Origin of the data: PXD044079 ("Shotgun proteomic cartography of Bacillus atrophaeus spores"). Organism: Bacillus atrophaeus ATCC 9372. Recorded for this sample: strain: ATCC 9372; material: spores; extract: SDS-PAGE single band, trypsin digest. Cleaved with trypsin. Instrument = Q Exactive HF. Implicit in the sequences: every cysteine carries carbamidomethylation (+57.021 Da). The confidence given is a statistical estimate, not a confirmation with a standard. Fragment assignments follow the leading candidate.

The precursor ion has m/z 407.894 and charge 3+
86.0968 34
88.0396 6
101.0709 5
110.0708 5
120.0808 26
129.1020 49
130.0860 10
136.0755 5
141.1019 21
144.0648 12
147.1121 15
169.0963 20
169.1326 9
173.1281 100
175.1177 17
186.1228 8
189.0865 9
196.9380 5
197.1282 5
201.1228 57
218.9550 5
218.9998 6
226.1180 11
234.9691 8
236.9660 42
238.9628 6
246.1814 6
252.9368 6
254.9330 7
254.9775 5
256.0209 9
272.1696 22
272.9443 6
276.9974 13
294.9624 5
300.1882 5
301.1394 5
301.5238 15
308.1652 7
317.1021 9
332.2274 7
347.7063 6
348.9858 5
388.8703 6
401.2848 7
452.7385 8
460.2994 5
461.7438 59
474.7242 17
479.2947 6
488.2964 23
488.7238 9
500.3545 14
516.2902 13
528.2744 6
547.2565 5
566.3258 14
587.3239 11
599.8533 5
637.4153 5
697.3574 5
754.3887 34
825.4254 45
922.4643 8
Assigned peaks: 147.1121 -> y1, 332.2274 -> y3, 479.2947 -> y4, 566.3258 -> y5, 754.3887 -> y7, 825.4254 -> y8, 461.7438 -> y9 2+, 308.1652 -> y9 3+, 201.1228 -> b2, 300.1882 -> b3, 129.1020 -> y1-H2O, 130.0860 -> y1-NH3, 452.7385 -> y9-H2O 2+, 173.1281 -> a2, 141.1019 -> int(PA-CO), 169.0963 -> int(PA), 169.1326 -> int(VP-CO), 186.1228 -> int(GK), 197.1282 -> int(VP), 226.1180 -> int(PAG), 86.0968 -> imm L/I, 120.0808 -> imm F
Sequence: SLVPAGMSFGKK
Certainty: 99%
Formula: C55H92N14O15S
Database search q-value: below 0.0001
Taxon: Bacillus atrophaeus
Order not shown by the fragments: S1-L2, G6-M7, G10-K11
Another precursor seems to contribute: RALFPHVLLR, 3+, precursor 407.92. Ions: 175.1177 -> y1, 401.2848 -> y3, 488.2964 -> b4, 500.3545 -> y4, 637.4153 -> y5